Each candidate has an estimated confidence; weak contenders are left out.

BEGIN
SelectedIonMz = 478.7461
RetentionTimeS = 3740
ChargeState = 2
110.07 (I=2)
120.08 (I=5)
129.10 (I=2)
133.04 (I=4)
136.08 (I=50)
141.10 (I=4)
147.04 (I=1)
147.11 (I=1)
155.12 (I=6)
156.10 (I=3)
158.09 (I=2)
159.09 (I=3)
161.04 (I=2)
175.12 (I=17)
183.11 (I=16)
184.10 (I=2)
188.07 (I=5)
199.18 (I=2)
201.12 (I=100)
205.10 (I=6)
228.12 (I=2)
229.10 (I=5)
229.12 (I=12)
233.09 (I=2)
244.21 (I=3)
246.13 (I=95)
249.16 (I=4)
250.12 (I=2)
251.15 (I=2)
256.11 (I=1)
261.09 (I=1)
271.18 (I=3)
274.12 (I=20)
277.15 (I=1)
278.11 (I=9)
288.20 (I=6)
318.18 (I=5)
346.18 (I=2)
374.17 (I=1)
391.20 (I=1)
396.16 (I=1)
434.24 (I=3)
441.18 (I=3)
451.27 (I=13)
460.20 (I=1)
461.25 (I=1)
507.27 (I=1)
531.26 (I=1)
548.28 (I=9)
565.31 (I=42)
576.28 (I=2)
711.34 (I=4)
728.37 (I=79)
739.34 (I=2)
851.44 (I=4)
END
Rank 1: DLYNYLR - confident, 99%
PTMs: none; Formula: C44H65N11O13; Theoretical neutral mass: 955.4763 Da; Error: +1.4 ppm; Share of listed intensity explained: 62%; Observed mass: 955.478 Da
Peaks accounted for: 175.12 (y1); 288.20 (y2); 451.27 (y3); 565.31 (y4); 728.37 (y5); 229.12 (b2); 158.09 (y1-NH3); 271.18 (y2-NH3); 434.24 (y3-NH3); 548.28 (y4-NH3); 711.34 (y5-NH3); 374.17 (b3-H2O); 201.12 (a2); 249.16 (internal LY-CO); 250.12 (internal YN-CO); 277.15 (internal LY); 278.11 (internal YN); 391.20 (internal LYN); 441.18 (internal YNY); 136.08 (Y immonium)

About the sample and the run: Derived from Entamoeba histolytica HM-1:IMSS. The sample: strain: HM-1:IMSS; material: trophozoites; genotype: empty vector (pEhEx-HA mock); treatment: DSP crosslinking; medium: BIS medium; extract: anti-HA co-immunoprecipitation eluate. Digestion of the proteins employed trypsin. Instrument: Orbitrap Fusion Lumos.